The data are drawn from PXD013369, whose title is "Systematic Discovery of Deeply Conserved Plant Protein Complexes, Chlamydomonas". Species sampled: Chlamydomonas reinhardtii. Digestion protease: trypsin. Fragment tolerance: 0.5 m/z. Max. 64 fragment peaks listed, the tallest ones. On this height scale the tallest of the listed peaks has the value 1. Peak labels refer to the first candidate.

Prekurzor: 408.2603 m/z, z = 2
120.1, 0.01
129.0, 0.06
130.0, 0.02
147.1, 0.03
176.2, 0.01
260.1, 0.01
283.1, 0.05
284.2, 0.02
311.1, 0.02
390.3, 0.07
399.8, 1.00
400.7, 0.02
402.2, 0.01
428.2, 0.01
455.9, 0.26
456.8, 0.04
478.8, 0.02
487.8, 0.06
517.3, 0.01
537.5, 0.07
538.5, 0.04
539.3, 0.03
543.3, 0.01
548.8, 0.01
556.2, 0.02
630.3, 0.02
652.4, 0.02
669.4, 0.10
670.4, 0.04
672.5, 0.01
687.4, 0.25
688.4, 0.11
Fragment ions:
- 687.4: y6
- 688.4: y6 13C
- 669.4: b6
- 129.0: y1-18
- 147.1: y1
- 630.3: y5
- 260.1: y2
Sequence: KGLWAIK
Confidence: 0.99
Modifications: none
Formula: C40H66N10O8
Calculated mass: 814.5065 Da
Intensity explained: 24%
Protein's organism: Chlamydomonas reinhardtii
Order not shown by the fragments: L3-A5